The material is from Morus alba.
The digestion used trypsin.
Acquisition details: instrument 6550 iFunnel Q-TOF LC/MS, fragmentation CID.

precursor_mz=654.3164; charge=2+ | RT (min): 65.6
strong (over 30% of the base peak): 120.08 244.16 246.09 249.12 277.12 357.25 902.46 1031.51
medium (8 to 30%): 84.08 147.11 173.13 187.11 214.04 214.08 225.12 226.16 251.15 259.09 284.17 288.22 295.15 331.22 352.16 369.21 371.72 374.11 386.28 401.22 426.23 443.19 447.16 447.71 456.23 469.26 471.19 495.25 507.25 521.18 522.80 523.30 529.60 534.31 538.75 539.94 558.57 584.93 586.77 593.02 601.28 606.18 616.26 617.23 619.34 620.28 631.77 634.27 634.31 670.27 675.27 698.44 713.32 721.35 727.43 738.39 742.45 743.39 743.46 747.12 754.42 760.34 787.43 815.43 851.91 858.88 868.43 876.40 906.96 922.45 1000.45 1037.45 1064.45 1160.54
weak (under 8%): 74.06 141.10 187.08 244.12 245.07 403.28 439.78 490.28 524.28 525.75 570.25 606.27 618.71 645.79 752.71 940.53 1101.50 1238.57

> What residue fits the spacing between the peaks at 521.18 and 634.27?
Difference 113.09, in line with leucine or isoleucine (L/I) (residue mass 113.08).

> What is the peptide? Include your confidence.
FEEDLDAMLPK
Probability: 0.99
Also possible: none

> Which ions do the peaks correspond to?
ion	m/z
y(1) +K	147.11
y(2) +P	244.16
y(3) +L	357.25
y(7)	787.43
y(8) +D	902.46
y(9) +E	1031.51
y(10) +E	1160.54
b(2) +FE	277.12
b(4) +ED	521.18
b(5) +L	634.27
b(9)	1064.45
y(2)-H2O	226.16
y(9)-H2O 2+	507.25
b(5)-H2O	616.26
a(2)	249.12
a(5)	606.27
precursor-NH3 2+	645.79
imm. K-NH3	84.08
imm. F	120.08

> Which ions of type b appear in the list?
b2, b4, b5 and b9.

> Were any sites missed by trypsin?
None present.